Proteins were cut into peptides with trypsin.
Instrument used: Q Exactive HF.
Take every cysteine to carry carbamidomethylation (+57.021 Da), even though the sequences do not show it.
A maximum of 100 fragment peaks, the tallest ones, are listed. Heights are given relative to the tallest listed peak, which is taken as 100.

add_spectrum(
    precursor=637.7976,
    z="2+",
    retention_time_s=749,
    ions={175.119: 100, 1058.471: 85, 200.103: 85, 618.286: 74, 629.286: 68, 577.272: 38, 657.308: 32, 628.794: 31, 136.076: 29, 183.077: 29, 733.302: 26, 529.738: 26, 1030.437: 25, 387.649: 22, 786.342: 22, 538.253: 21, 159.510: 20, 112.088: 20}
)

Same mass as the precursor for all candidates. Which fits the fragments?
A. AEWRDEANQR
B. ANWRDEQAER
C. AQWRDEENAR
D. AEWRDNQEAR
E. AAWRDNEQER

AQWRDEENAR, option C. For the b and y ions, the match counts are 1 for A, 1 for B, 7 for C, 1 for D and 1 for E.

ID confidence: 99%
Peaks accounted for: 112.09 imm R-NH3; 175.12 y1; 183.08 b2-NH3; 200.10 b2; 529.74 y8-NH3 2+; 538.25 y8 2+; 618.29 y5; 628.79 parent-H2O 2+; 629.29 parent-NH3 2+; 657.31 b5; 733.30 y6; 786.34 b6; 1058.47 y8-NH3